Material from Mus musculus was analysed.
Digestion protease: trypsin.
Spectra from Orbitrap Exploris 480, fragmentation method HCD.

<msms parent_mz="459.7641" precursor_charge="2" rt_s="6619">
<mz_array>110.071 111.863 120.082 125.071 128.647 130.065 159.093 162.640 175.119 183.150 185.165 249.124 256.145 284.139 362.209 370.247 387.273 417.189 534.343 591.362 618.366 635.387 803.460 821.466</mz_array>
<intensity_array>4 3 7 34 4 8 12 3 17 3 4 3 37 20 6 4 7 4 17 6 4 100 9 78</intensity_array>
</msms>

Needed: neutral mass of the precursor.
917.514 Da, the result of (m/z minus 1.00728) times 2.

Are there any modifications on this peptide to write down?
No, there is none to report.

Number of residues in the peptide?
Its length is 7 residues.

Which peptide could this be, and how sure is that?
PWTFLVR
Certainty: 0.99
Other candidates: none

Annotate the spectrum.
175.119  y(1)
387.273  y(3)
534.343  y(4)
635.387  y(5)
821.466  y(6)
284.139  b(2)
370.247  y(3)-NH3
618.366  y(5)-NH3
803.460  y(6)-H2O
256.145  a(2)
249.124  int TF
362.209  int TFL
120.082  imm(F)
159.093  imm(W)

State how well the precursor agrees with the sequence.
The m/z calculates to 459.7634, so the error is +1.4 ppm.

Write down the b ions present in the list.
b2.